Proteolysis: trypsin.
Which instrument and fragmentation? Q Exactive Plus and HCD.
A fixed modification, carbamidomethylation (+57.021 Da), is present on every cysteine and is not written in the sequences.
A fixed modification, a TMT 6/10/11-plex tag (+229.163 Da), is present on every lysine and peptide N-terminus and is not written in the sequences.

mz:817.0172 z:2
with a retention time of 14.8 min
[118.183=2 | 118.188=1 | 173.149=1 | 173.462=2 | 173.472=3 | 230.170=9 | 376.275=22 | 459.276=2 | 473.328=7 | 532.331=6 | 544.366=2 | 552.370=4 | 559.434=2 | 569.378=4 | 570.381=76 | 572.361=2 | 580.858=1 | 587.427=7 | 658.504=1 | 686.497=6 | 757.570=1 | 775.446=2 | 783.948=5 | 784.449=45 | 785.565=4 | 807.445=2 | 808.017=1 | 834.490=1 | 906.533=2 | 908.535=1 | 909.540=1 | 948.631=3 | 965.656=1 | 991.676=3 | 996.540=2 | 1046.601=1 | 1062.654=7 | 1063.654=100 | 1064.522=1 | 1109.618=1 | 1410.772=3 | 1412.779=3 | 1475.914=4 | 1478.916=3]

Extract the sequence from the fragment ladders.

Converting the precursor at m/z 817.0172 (2+) to neutral mass gives 1632.020 Da.

We read the y series from the C-terminus, starting from water plus a proton (19.018):
y1 376.275: +357.257 = K(+229.16)
y2 473.328: +97.053 = P
y3 570.381: +97.053 = P
y(n) 1046.601: +476.220 = an unread stretch
MH+ minus the last y ion: 586.43 = K(+229.16) with the terminal +229.16

Series: b; read from: N-terminus; start: a proton (1.007):
b1 587.427: +586.420 = K(+229.16) with the terminal +229.16
b2 686.497: +99.070 = V
b3 785.565: +99.068 = V
b4 948.631: +163.066 = Y
b5 1063.654: +115.023 = D
Delta (MH+ - H2O - last b): 551.36 = an unread stretch

For the matched peptide, KVVYDPPK, the calculated mass is 1632.022 Da.

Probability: 0.99
Interpreted peaks: b5 (1063.654) | y3 (570.381) | y1 (376.275) | whole tag (230.170) | y2 (473.328) | b1 (587.427) | b2 (686.497) | b5++ (532.331) | b3 (785.565) | y3-H2O (552.370) | b4 (948.631) | a1 (559.434) | precursor-H2O++ (808.017) | b6++ (580.858) | a3 (757.570) | y7 (1046.601) | a2 (658.504)